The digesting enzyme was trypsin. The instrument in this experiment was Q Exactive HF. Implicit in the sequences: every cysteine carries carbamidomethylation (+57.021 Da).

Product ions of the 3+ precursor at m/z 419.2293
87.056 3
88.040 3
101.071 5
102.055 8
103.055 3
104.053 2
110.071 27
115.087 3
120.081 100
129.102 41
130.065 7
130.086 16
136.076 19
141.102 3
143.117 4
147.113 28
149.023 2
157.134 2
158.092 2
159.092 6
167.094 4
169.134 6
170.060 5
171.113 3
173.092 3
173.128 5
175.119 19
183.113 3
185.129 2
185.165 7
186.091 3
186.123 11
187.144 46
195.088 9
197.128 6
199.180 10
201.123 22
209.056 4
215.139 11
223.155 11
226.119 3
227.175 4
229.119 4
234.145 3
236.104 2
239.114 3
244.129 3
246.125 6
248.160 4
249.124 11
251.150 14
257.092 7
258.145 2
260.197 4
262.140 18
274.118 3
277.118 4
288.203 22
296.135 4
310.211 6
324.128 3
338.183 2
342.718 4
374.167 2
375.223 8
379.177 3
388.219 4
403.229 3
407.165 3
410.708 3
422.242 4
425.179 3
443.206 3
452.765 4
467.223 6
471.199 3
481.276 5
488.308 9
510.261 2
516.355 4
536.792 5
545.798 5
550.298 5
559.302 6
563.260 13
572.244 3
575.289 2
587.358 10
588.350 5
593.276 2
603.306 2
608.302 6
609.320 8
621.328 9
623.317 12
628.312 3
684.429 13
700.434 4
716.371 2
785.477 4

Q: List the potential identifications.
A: FEGHTPVLIDK
Probability correct: 0.99
Also possible: nothing close

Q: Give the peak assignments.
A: 88.040 [imm(D)], 102.055 [imm(E)], 110.071 [imm(H)], 120.081 [imm(F)], 129.102 [y1-H2O], 130.086 [y1-NH3], 147.113 [y1], 236.104 [b4(2+)], 244.129 [y2-H2O], 249.124 [a2], 262.140 [y2], 277.118 [b2], 296.135 [internal-GHT], 310.211 [internal-PVL], 324.128 [internal-EGH], 342.718 [y6(2+)], 375.223 [y3], 425.179 [internal-EGHT], 443.206 [a4], 452.765 [y8-H2O(2+)], 471.199 [b4], 481.276 [y9-H2O(2+)], 488.308 [y4], 545.798 [y10-H2O(2+)], 572.244 [b5], 684.429 [y6], 785.477 [y7]

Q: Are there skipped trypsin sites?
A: Missed cleavages: none.

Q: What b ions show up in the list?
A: b2, b4 and b5.

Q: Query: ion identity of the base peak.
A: The peak at m/z 120.081 is assigned to imm(F), which represents the immonium ion of phenylalanine.